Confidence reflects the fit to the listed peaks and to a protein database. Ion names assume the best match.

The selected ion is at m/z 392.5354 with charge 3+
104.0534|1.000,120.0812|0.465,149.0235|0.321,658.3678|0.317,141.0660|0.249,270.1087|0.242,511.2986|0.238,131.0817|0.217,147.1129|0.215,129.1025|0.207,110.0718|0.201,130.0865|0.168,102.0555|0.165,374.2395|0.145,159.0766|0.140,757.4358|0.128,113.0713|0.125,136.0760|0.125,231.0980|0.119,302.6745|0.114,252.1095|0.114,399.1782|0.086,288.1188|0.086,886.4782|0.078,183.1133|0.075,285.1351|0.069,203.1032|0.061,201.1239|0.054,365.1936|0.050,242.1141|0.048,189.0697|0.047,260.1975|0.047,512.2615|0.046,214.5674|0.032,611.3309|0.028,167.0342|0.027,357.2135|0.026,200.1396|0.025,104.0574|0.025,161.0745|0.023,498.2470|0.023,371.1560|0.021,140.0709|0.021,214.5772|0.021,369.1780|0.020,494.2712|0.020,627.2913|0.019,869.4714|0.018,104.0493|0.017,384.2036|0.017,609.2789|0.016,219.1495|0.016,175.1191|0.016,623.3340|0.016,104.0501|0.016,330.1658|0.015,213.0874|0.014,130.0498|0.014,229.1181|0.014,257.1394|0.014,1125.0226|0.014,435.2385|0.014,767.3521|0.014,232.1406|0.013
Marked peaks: y1 = 147.1129; y2 = 260.1975; y3 = 374.2395; y4 = 511.2986; y5 = 658.3678; y6 = 757.4358; y7 = 886.4782; y8++ = 494.2712; b2 = 189.0697; y1-H2O = 129.1025; y1-NH3 = 130.0865; y3-NH3 = 357.2135; a2 = 161.0745; internal-GT-CO = 131.0817; internal-GT-H2O = 141.0660; internal-GT = 159.0766; internal-EV-CO = 201.1239; internal-TE-CO = 203.1032; internal-TE-H2O = 213.0874; internal-EV = 229.1181; internal-TE = 231.0980; internal-HN = 252.1095; internal-FH-CO = 257.1394; internal-GTE-H2O = 270.1087; internal-FH = 285.1351; internal-GTE = 288.1188; internal-TEV = 330.1658; internal-HNL = 365.1936; internal-VFH = 384.2036; internal-FHN = 399.1782; internal-VFHN = 498.2470; internal-FHNL = 512.2615; imm. E = 102.0555; imm. M = 104.0534; imm. H = 110.0718; imm. F = 120.0812
Top hit: MGTEVFHNLK
Reliability: 99%
Theoretical neutral mass: 1174.5805 Da
Error: +3.3 ppm
Explained intensity: 81%
Backbone bonds with an ion: 8 of 9

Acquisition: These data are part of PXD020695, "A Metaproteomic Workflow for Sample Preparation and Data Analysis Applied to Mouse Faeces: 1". Methodological study of metaproteomics on mouse faeces, assessing sample preparation (with or without low speed centrifugation to remove debris) and data analysis strategies such as metagenome-derived versus single-organism databases and one- versus two-step searches. Metaproteome results are compared with metagenome taxonomy and function. Conditions of this sample: organism: mouse gut metagenome; material: faeces. The protease used was trypsin. MS/MS on Q Exactive HF, fragmentation by HCD.